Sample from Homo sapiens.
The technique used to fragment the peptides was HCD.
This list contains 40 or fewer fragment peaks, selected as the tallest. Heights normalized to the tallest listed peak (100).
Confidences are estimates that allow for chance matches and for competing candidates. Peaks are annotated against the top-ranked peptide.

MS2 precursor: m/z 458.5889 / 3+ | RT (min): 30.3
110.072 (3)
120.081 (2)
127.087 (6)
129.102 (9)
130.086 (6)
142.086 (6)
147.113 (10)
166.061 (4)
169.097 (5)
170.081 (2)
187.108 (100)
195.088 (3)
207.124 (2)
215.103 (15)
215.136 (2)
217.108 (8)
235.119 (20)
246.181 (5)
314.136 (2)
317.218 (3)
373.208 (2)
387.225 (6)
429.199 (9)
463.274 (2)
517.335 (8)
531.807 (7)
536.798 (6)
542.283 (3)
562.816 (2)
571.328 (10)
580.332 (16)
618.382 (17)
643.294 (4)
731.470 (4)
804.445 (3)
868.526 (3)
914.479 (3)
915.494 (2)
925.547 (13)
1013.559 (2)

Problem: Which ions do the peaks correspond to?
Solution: [(147.113, "y1"), (246.181, "y2"), (317.218, "y3"), (517.335, "y5"), (618.382, "y6"), (731.470, "y7"), (868.526, "y8"), (925.547, "y9"), (463.274, "y9^2"), (531.807, "y10^2"), (580.332, "y11^2"), (387.225, "y11^3"), (215.103, "b2"), (643.294, "b6"), (129.102, "y1-H2O"), (130.086, "y1-NH3"), (571.328, "y11-H2O^2"), (187.108, "a2"), (195.088, "internal HG"), (207.124, "internal PH-CO"), (235.119, "internal PH"), (373.208, "internal TSLA"), (429.199, "internal PHGH"), (542.283, "internal PHGHI"), (110.072, "H immonium")]

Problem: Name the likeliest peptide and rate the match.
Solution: DVPHGHITSLAVK
Confidence in the match: very strong